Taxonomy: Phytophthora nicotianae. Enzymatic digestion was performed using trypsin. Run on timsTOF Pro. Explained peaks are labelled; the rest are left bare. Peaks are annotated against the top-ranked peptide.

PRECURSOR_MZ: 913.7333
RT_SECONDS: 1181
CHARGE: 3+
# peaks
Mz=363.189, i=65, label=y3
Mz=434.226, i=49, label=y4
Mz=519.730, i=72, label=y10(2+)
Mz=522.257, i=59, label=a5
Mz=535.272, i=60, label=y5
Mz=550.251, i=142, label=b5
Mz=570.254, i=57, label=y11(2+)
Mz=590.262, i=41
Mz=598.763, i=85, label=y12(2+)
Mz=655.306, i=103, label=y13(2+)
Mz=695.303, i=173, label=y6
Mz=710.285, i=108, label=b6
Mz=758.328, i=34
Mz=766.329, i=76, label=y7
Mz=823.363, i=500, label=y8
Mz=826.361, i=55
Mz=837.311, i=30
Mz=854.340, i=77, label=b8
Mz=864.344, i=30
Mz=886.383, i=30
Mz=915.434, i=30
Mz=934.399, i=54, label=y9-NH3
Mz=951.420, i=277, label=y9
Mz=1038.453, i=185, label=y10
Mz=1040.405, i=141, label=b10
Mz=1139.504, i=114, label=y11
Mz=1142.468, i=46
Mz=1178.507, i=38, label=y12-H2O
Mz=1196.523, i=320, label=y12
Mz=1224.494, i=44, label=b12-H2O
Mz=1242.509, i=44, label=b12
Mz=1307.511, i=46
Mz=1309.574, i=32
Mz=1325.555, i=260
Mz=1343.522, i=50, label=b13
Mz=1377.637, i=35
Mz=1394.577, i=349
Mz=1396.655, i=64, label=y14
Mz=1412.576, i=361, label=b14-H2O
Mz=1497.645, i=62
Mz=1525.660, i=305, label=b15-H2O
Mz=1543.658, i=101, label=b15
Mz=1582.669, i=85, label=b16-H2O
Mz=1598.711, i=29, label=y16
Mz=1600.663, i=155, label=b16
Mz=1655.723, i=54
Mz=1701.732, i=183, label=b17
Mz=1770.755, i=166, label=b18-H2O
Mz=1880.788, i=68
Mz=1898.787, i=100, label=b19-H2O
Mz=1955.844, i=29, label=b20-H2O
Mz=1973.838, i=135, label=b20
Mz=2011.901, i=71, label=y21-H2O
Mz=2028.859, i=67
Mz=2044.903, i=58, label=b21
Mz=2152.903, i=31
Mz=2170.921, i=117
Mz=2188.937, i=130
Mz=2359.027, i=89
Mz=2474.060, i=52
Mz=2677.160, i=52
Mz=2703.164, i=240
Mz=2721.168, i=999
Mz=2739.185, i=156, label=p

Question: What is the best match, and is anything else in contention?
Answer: YTDGIC[Carbamidomethyl]GSGETTTSLGTSQGAC[Carbamidomethyl]TADTK
Assignment confidence: 0.99

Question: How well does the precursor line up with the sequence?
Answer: The calculated m/z equals 913.7288; accordingly, the error equals +4.9 ppm.

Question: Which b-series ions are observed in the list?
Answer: b5, b6, b8, b10, b12, b13, b15, b16, b17, b20 and b21.

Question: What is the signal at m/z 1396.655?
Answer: What appears at m/z 1396.655 is y14, namely the last 14 residues (SLGTSQGACTADTK), charge 1+.